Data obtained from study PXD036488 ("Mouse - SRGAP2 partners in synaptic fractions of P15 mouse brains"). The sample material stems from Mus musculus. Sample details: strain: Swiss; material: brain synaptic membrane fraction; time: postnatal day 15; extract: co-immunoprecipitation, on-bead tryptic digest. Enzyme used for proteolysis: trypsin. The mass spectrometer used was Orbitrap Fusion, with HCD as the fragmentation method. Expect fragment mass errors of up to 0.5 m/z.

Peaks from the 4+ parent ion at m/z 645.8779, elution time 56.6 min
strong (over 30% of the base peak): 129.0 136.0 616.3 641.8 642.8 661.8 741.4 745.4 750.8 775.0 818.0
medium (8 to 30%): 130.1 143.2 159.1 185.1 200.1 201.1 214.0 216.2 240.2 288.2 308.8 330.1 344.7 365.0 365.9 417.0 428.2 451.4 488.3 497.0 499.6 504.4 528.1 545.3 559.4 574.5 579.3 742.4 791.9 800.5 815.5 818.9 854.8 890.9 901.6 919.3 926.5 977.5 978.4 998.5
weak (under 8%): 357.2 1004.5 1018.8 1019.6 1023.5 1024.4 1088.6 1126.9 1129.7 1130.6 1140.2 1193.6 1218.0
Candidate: KEVFRPLKPAGEVDLTALAKELR
Est. probability: 0.99
Other contenders: none
Elemental formula: C117H198N32O33; Monoisotopic mass: 2579.4799 Da; Bonds covered: 11 of 22; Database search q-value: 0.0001; Precursor neutral mass: 2579.482 Da; Order not shown by the fragments: E2-V3, R5-K8, P9-V13, D14-L15, K20-E21, L22-R23
Fragment annotation: b2-H2O+ (240.2); y2+ (288.2); y5++ (308.8); b3+ (357.2); y8++ (451.4); b4+ (504.4); y4+ (545.3); y5+ (616.3); b14-H2O++ or y21+++ (775.0); y15++ (791.9); y7+ (800.5); y22+++ (818.0); b16++ (890.9); y8+ (901.6); b17++ (926.5); b8+ (998.5); b19++ (1018.8); y10+ (1129.7); y10+ isotope (1130.6)